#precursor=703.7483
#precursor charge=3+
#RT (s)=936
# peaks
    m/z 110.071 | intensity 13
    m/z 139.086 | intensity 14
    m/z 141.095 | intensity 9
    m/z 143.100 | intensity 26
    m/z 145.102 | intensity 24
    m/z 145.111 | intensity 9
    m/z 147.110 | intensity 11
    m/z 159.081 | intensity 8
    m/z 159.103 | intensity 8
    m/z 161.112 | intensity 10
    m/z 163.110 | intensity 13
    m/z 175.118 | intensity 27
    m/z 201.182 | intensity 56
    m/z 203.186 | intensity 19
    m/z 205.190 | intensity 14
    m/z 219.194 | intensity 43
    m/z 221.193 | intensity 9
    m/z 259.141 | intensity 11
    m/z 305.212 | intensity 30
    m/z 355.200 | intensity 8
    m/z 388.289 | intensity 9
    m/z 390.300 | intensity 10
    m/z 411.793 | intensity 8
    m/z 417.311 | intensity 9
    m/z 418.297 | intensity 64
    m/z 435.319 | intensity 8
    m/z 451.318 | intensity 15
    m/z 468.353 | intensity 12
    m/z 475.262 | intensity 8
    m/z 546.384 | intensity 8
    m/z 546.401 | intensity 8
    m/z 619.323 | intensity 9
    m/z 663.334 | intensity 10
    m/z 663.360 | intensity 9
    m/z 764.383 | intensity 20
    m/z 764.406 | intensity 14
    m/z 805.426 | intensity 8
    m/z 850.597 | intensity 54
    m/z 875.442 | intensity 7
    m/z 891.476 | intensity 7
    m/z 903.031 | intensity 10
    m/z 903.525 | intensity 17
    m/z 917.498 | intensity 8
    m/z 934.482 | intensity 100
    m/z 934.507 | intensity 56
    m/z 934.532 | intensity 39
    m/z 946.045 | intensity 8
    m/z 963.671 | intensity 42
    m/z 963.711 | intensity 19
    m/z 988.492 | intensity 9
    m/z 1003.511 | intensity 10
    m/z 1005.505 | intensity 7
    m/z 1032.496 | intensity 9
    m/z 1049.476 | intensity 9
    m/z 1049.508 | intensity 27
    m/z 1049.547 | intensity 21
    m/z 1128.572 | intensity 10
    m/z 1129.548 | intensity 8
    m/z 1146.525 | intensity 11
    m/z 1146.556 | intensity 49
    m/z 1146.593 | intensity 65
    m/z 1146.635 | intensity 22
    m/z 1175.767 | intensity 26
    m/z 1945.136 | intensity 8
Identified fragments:
  175.118 y1
  259.141 y2-NH3
  305.212 intact tag
  390.300 a1
  418.297 b1
  475.262 y4
  663.334 y6
  764.383 y7
  850.597 b2
  934.507 y9
  963.671 b3
  1032.496 y10-NH3
  1049.508 y10
  1128.572 y11-H2O
  1129.548 y11-NH3
  1146.593 y11
  1175.767 b5
Proposed sequence: (itraq8)-LK(itraq8)LPN(deam)GITTSAQTR - firm, 99%
Chemical formula: C78[13C]14H161N25[15N]2O28
Error: -8.7 ppm
Matched intensity: 38%
Cleavages seen: 9 of 13
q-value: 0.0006
Residues the ladder does not order: G6-I7, T9-S10, A11-T13

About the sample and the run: The origin of the sample is Arachis hypogaea. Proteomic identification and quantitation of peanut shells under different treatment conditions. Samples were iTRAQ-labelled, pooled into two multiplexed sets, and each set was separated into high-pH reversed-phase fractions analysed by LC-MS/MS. Sample details: run type: fraction series; material: shell; extract: high-pH reversed-phase peptide fraction; itraq channels: mixed treatment conditions. Proteins were cut into peptides with trypsin. Note that the instrument was TripleTOF 5600.